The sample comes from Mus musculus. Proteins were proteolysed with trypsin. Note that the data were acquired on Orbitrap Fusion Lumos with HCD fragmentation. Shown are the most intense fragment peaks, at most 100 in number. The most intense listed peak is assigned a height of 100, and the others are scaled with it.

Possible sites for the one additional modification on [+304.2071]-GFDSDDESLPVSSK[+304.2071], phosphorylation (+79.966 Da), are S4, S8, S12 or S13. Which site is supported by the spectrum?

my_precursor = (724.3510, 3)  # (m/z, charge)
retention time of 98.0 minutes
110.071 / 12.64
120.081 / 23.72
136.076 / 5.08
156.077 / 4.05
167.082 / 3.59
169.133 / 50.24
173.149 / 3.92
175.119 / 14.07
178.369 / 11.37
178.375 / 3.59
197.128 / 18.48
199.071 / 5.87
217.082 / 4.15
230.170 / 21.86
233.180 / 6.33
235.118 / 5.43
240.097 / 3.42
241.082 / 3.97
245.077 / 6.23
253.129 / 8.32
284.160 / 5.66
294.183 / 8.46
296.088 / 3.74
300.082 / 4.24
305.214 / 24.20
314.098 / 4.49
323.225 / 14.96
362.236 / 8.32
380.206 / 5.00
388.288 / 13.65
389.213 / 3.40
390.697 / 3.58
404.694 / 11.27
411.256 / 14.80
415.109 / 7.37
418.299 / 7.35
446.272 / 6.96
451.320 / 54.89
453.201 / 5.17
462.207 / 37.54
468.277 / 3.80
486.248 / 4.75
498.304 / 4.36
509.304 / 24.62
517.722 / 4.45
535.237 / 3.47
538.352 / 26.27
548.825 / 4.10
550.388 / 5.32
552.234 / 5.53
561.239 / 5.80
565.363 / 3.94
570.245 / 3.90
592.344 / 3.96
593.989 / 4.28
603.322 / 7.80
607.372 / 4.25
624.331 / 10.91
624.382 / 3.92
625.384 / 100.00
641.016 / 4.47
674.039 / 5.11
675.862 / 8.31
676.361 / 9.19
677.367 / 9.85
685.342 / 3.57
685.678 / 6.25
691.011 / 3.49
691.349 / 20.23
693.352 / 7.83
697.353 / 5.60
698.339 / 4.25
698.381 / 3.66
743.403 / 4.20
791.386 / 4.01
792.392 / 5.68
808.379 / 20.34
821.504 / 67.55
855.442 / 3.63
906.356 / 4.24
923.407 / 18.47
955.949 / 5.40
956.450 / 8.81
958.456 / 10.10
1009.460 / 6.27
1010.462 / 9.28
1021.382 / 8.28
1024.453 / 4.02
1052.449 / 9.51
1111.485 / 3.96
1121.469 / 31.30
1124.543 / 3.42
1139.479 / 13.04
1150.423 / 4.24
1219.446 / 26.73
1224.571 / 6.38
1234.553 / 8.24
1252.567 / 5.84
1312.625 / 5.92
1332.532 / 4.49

Modification site S4, peptide [+304.2071]-GFDS[+79.9663]DDESLPVSSK[+304.2071]. S4 fits b5 at 906.356, b6 at 1021.382 and b7 at 1150.423; the alternative, S8, fails to. Fits S4, not S12: y5++ at 411.256, y3 at 625.384 and y5 at 821.504. On the basis of y2 at 538.352, y3 at 625.384 and y5 at 821.504, the site that fits is S4, not S13.

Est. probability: 0.99
Fragment assignments: [(451.320, "y1"), (538.352, "y2"), (625.384, "y3"), (821.504, "y5"), (411.256, "y5++"), (362.236, "b1"), (509.304, "b2"), (624.331, "b3"), (906.356, "b5"), (1021.382, "b6"), (1150.423, "b7"), (607.372, "y3-H2O"), (693.352, "b4-H3PO4"), (808.379, "b5-H3PO4"), (923.407, "b6-H3PO4"), (1052.449, "b7-H3PO4"), (1139.479, "b8-H3PO4"), (1219.446, "b8-H2O"), (1252.567, "b9-H3PO4"), (1332.532, "b9-H2O"), (169.133, "int PV-CO"), (197.128, "int PV"), (199.071, "int ES-H2O"), (217.082, "int ES"), (245.077, "int DE"), (284.160, "int PVS"), (120.081, "immonium F"), (305.214, "whole tag")]